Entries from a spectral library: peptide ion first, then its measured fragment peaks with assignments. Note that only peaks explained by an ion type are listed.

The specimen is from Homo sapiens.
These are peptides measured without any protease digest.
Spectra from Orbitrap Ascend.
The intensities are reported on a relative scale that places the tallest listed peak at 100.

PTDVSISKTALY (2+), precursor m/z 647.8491
136.076 77 Y immonium
171.113 47 a2
182.081 26 y1
199.108 30 b2
216.134 16 int. SK
295.165 27 y2
296.124 28 b3-H2O
314.134 100 b3
385.209 55 a4
413.203 82 b4
482.221 22 b5-H2O
500.235 18 b5
682.376 62 y6
882.495 83 y8
982.526 31 b10-H2O
1000.534 31 b10
1096.584 82 y10
1197.635 53 y11
ID confidence: 99%

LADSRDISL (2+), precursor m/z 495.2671
132.102 10 y1
157.134 23 a2
185.129 9 b2
201.124 3 y2-H2O
219.134 15 y2
300.156 2 b3
329.662 2 b6(2+)
359.165 3 int. DSR
474.194 2 int. DSRD
658.316 22 b6
690.379 29 y6
743.406 17 a7
771.401 25 b7
787.393 5 y7-H2O
805.405 100 y7
830.439 3 a8
840.422 11 b8-H2O
858.432 27 b8
876.443 61 y8
ID confidence: 99%

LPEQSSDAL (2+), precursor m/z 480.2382
132.102 51 y1
183.150 3 a2
203.139 16 y2
340.186 5 b3
355.161 36 int. PEQ
418.158 3 int. QSSD
442.195 11 int. PEQS
468.246 13 b4
527.286 4 a5
537.266 4 b5-H2O
555.279 11 b5
624.300 6 b6-H2O
642.309 5 b6
644.250 18 int. PEQSSD
739.327 17 b7-H2O
757.337 100 b7
800.379 20 a8
810.361 13 b8-H2O
811.352 6 b8-NH3
828.372 30 b8
ID confidence: 98%

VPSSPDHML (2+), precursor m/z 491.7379
110.072 4 H immonium
132.102 5 y1
169.134 8 a2
197.129 9 b2
263.141 10 y2
400.204 4 y3
433.198 5 y8-H2O(2+)
612.281 13 y5
621.265 7 int. PSSPDH
699.315 11 y6
720.330 5 b7
786.347 35 y7
883.399 100 y8
ID confidence: 99%

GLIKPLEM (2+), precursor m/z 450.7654
143.118 98 a2
150.058 96 y1
171.113 9 b2
183.149 24 int. PL-CO
211.144 20 int. PL
242.187 14 int. IK
243.135 7 int. LE
261.090 53 y2-H2O
339.240 16 int. IKP
340.187 59 int. PLE
367.234 15 b7-H2O(2+)
392.183 11 y3
468.282 43 int. KPLE
471.227 11 y4-H2O
489.238 100 y4
599.322 12 y5-H2O
617.333 71 y5
622.430 50 b6
730.417 76 y6
751.472 87 b7
ID confidence: 99%

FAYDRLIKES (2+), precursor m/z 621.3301
120.081 14 F immonium
136.076 4 Y immonium
191.118 8 a2
217.082 9 y2-H2O
219.113 4 b2
363.188 6 y3
504.288 1 b8(2+)
653.306 2 b5
745.459 3 y6
766.389 5 b6
851.479 9 a7
860.487 6 y7
879.473 28 b7
1007.568 20 b8
1023.548 23 y8
1094.586 11 y9
1108.616 5 a9
1118.597 11 b9-H2O
1136.610 38 b9
1241.653 100 p
ID confidence: 99%